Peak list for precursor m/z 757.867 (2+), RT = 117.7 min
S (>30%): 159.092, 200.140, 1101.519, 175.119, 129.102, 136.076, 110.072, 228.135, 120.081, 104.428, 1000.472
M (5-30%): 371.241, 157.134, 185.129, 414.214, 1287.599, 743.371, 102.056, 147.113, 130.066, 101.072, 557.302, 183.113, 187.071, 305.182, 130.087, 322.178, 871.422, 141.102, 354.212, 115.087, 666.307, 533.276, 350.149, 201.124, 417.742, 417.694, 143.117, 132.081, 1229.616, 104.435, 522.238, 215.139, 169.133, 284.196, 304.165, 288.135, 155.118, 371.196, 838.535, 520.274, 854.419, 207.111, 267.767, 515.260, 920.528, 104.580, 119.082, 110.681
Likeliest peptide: NLWTEQGEGEPVR - 99%
Mods: none; Elemental formula: C65H99N19O23; Theoretical neutral mass: 1513.7161 Da; Source protein: DNA 3'-5' helicase (L490_1985, A0ABR4RCE1); Precursor neutral mass: 1513.719 Da
Assignments: {"imm. Q": 101.07, "imm. E": 102.06, "imm. W": 159.09, "y1": 175.12, "int GE": 187.07, "a2": 200.14, "b2": 228.14, "int WT": 288.14, "y3-NH3": 354.21, "y3": 371.24, "b3": 414.21, "b4": 515.26, "y5": 557.30, "y7": 743.37, "y8": 871.42, "y9": 1000.47, "y10": 1101.52, "y11": 1287.60}

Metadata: Species sampled: Bordetella bronchiseptica. The study examines how Bordetella species cope with copper excess. Bacteria grown in Stainer-Scholte medium with or without 2 mM CuSO4 were analysed by shotgun proteomics of soluble and insoluble fractions to find copper-induced proteins. Recorded for this sample: material: cells; medium: Stainer-Scholte medium. Proteins were proteolysed with trypsin. Instrument of acquisition: Q Exactive.